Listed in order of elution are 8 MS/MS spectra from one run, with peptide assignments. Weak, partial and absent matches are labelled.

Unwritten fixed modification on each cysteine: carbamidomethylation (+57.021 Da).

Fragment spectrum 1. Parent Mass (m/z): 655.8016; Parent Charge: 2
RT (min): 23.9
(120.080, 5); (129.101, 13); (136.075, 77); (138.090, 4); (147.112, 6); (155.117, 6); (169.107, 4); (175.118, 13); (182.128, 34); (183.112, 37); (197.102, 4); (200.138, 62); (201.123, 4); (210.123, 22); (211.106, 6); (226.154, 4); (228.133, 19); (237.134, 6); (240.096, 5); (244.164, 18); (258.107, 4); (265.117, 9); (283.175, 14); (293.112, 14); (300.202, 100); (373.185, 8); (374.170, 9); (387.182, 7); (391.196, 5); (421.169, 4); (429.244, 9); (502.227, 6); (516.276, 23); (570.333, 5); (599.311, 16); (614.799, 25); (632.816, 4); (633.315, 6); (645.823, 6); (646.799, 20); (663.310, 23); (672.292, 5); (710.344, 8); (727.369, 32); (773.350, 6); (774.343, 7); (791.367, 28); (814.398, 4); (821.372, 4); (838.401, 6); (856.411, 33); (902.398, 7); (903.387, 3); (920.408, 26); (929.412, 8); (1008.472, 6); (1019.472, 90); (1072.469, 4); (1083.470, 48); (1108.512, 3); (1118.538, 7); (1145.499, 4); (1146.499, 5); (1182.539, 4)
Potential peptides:
  QVYEQM(ox)SEPR(me2) - 50%
Neutral mass: 1309.589 Da
What each peak is:
ion	m/z
y2+	300.202
y3+	429.244
y4+	516.276
y5+	663.310
y6+	791.367
y7+	920.408
y8+	1083.470
y9+	1182.539
b2+	228.133
b3+	391.196
y2-NH3+	283.175
y5-CH4SO+	599.311
y6-CH4SO+	727.369
y6-H2O+	773.350
y6-NH3+	774.343
y6-H2O++	387.182
y7-CH4SO+	856.411
y7-H2O+	902.398
y7-NH3+	903.387
y8-CH4SO+	1019.472
y9-CH4SO+	1118.538
b2-H2O+	210.123
b2-NH3+	211.106
b3-H2O+	373.185
b3-NH3+	374.170
b4-H2O+	502.227
a2+	200.138
parent-H2O++	646.799
int. EQ-H2O	240.096
int. EQ	258.107
int. YE-CO	265.117
int. YE	293.112
int. YEQ	421.169
imm Y	136.075

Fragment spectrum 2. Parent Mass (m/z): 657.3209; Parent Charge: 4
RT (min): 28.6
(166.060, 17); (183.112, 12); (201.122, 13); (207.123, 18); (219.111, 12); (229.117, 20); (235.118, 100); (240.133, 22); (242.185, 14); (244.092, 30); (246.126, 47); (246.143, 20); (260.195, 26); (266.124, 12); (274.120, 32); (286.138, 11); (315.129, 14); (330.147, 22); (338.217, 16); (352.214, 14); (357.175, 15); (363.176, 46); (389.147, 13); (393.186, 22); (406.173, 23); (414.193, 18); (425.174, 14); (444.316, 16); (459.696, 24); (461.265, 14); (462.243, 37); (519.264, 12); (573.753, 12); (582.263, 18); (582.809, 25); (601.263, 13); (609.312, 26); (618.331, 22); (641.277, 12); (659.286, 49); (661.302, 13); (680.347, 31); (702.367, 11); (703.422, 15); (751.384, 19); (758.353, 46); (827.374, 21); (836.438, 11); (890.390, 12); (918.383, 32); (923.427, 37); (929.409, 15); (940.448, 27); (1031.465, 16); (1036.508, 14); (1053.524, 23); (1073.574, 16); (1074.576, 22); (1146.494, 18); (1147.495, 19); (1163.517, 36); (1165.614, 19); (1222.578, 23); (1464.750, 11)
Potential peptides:
  IKPHQVFAAGDLADPHGTHEVCLN - 90%
Formula: C115H176N34O35S; Calculated mass: 2625.2758 Da; Precursor mass error: -8.1 ppm; Bond coverage: 8 of 23; Neutral mass: 2625.254 Da
What each peak is:
ion	m/z
y2+	246.143
y3+	406.173
y8+	929.409
y10+	1163.517
y10++	582.263
b2+	242.185
b6+	703.422
b6++	352.214
b8++	461.265
b11++	582.809
y2-NH3+	229.117
y3-NH3+	389.147
y10-NH3+	1146.494
y10-NH3++	573.753
y10-NH3+ isotope	1147.495

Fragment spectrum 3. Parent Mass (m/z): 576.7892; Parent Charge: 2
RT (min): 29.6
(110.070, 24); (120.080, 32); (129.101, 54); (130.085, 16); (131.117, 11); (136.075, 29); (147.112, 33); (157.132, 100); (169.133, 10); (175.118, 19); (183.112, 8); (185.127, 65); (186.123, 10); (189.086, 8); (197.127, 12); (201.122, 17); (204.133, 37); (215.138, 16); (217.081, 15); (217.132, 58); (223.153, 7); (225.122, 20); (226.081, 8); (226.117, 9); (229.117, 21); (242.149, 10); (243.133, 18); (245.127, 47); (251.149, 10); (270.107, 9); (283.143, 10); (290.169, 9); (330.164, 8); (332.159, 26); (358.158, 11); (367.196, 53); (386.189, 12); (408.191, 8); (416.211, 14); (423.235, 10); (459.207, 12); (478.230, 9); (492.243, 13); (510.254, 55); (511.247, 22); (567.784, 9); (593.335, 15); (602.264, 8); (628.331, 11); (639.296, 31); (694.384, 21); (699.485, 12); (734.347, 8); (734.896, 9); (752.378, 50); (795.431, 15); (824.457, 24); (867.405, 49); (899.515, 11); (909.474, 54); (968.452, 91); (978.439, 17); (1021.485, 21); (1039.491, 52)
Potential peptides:
  LATDLEE(me)YGK - 85%
Formula: C51H81N11O19; Calculated mass: 1151.5710 Da; Precursor mass error: -6.2 ppm; Bond coverage: 9 of 9; Neutral mass: 1151.564 Da
What each peak is:
ion	m/z
y1+	147.112
y2+	204.133
y3+	367.196
y4+	510.254
y5+	639.296
y6+	752.378
y7+	867.405
y8+	968.452
y9+	1039.491
b2+	185.127
y1-H2O+	129.101
y1-NH3+	130.085
y2-H2O+	186.123
y4-H2O+	492.243
y9-H2O+	1021.485
y9-H2O++	511.247
a2+	157.132
parent-H2O++	567.784
int. TD-CO	189.086
int. DL-CO	201.122
int. LE-CO	215.138
int. TD	217.081
int. LE-H2O	225.122
int. DL	229.117
int. LE	243.133
int. TDL	330.164
int. DLE	358.158
int. LEE(me)	386.189
int. TDLE	459.207
imm Y	136.075

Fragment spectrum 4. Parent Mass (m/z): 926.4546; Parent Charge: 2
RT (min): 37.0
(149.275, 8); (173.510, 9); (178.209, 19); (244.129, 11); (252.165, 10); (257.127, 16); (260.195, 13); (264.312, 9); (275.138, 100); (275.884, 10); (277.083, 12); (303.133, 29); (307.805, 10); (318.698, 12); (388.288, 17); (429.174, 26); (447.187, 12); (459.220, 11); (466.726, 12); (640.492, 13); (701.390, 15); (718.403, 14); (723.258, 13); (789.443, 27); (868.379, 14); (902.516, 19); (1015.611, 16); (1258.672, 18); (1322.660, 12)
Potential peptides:
  (+26)-EFGSM(ox)ENLLANTDKLK - 90%
Calculated mass: 1850.9084 Da; Precursor mass error: -7.4 ppm; Bond coverage: 10 of 15; Neutral mass: 1850.895 Da
What each peak is:
ion	m/z
y2+	260.195
y3+	388.288
y6+	718.403
y7+	789.443
y8+	902.516
y9+	1015.611
y11+	1258.672
b2+	303.133
b4+	447.187
b6+	723.258
y6-NH3+	701.390
b4-H2O+	429.174
a2+	275.138
int. DK	244.129
int. M(ox)E	277.083
int. NTDK	459.220

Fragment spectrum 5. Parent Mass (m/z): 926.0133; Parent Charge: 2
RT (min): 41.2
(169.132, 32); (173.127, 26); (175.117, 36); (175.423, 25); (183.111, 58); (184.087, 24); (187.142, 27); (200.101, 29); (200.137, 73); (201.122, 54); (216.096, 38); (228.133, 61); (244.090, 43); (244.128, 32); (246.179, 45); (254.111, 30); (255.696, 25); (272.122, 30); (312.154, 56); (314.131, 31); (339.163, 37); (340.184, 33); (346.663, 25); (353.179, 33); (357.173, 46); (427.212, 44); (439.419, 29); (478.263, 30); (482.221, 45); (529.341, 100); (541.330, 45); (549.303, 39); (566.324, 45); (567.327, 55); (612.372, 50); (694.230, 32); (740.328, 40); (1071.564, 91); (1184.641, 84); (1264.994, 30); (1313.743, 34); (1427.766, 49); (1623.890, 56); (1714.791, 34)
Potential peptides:
  NIPVDKLNEIAN(deam)GLLAR - 80%
Neutral mass: 1850.012 Da
What each peak is:
ion	m/z
y1+	175.117
y5+	529.341
y10+	1071.564
y11+	1184.641
y13+	1427.766
y15+	1623.890
b2+	228.133
a2+	200.137
int. AN(deam)G	244.090
int. PVD	312.154
int. LNE-H2O	339.163
int. LNE	357.173

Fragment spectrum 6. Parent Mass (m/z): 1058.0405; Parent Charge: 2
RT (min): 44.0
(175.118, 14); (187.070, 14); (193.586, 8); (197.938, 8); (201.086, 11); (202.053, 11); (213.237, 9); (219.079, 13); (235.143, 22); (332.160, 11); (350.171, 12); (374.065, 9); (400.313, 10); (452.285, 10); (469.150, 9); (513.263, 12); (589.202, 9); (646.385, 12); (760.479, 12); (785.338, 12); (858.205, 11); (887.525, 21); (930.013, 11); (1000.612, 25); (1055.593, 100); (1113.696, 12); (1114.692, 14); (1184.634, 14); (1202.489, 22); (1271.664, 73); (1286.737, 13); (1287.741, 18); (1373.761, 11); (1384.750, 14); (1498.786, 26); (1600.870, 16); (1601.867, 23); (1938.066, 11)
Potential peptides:
  AM(ox)LGDINISEPGALIGFAGPR - 90%
Formula: C93H151N25O29S; Calculated mass: 2114.0830 Da; Precursor mass error: -7.8 ppm; Bond coverage: 8 of 20; Neutral mass: 2114.066 Da
What each peak is:
ion	m/z
y1+	175.118
y11+	1055.593
y12+	1184.634
y13+	1271.664
y14+	1384.750
y15+	1498.786
b2+	219.079
b3+	332.160
int. PGALI	452.285

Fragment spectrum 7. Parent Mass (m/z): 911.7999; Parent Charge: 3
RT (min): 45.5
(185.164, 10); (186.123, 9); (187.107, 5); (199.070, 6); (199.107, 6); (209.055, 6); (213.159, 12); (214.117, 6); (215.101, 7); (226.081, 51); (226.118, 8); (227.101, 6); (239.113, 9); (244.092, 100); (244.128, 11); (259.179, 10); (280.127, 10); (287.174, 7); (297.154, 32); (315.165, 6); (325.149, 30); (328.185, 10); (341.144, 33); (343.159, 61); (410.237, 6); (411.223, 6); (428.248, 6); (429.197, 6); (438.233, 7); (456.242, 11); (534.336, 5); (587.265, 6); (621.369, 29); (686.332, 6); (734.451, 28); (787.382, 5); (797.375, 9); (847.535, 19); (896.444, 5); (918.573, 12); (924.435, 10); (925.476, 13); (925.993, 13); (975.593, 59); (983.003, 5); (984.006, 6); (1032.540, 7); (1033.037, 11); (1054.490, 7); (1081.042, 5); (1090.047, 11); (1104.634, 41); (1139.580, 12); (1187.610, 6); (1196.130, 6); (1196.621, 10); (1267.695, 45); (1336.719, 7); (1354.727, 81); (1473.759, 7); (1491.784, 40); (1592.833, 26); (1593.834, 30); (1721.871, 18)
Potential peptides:
  ENVIVDVDKETHSYEGALISAFLR(me2) - 85%
Formula: C122H193N31O40; Calculated mass: 2732.4021 Da; Precursor mass error: -8.9 ppm; Bond coverage: 18 of 23; Neutral mass: 2732.378 Da
What each peak is:
ion	m/z
y4+	534.336
y5+	621.369
y6+	734.451
y7+	847.535
y8+	918.573
y9+	975.593
y10+	1104.634
y11+	1267.695
y12+	1354.727
y13+	1491.784
y14+	1592.833
y15+	1721.871
y17++	983.003
y18++	1032.540
y19++	1090.047
y20++	1139.580
y21++	1196.130
b2+	244.092
b3+	343.159
b4+	456.242
y1-NH3+	186.123
y12-H2O+	1336.719
y19-H2O++	1081.042
y21-NH3++	1187.610
b2-H2O+	226.081
b3-H2O+	325.149
b4-H2O+	438.233
a3+	315.165
a4+	428.248
int. VI-CO	185.164
int. VD-CO	187.107
int. VI	213.159
int. NV	214.117
int. VD	215.101
int. TH	239.113
int. DK	244.128
int. IVD	328.185
int. VDVD	429.197
y18++ isotope	1033.037
y14+ isotope	1593.834

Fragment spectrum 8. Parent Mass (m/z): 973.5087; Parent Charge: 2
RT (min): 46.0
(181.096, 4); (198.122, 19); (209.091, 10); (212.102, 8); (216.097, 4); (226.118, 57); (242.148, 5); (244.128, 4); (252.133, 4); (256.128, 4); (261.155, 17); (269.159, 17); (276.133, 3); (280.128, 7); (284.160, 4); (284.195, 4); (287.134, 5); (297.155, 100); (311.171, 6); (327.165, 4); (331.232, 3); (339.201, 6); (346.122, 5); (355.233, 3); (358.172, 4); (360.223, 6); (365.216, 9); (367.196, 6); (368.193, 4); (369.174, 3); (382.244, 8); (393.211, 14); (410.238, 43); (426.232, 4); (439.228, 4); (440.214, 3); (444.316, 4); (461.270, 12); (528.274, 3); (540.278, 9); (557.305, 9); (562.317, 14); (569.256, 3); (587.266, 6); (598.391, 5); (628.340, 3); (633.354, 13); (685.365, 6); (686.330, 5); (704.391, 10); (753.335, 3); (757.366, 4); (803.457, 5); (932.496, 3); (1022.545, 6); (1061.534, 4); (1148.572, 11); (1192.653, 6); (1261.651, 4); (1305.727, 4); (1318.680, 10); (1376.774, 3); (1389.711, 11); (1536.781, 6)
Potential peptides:
  (+26)-QAALFAGLSEEVAATTVNK - 90%
Calculated mass: 1945.0157 Da; Precursor mass error: -6.6 ppm; Bond coverage: 16 of 18; Neutral mass: 1945.003 Da
What each peak is:
ion	m/z
y2+	261.155
y3+	360.223
y4+	461.270
y5+	562.317
y6+	633.354
y7+	704.391
y8+	803.457
y9+	932.496
y10+	1061.534
y11+	1148.572
y12+	1261.651
y13+	1318.680
y14+	1389.711
y15+	1536.781
b2+	226.118
b3+	297.155
b4+	410.238
b5+	557.305
b6+	628.340
b7+	685.365
y2-NH3+	244.128
b2-NH3+	209.091
b3-NH3+	280.128
b4-NH3+	393.211
b5-NH3+	540.278
a2+	198.122
a3+	269.159
a4+	382.244
int. AGL	242.148
int. FAG	276.133
int. SEE	346.122

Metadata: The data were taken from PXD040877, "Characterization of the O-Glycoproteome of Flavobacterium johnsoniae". Taxonomy: Flavobacterium johnsoniae UW101. Experimental condition: strain: UW101; material: soluble fraction; extract: SDS-PAGE gel bands, trypsin digest. For digestion, trypsin was used. MS used: Orbitrap Fusion Lumos.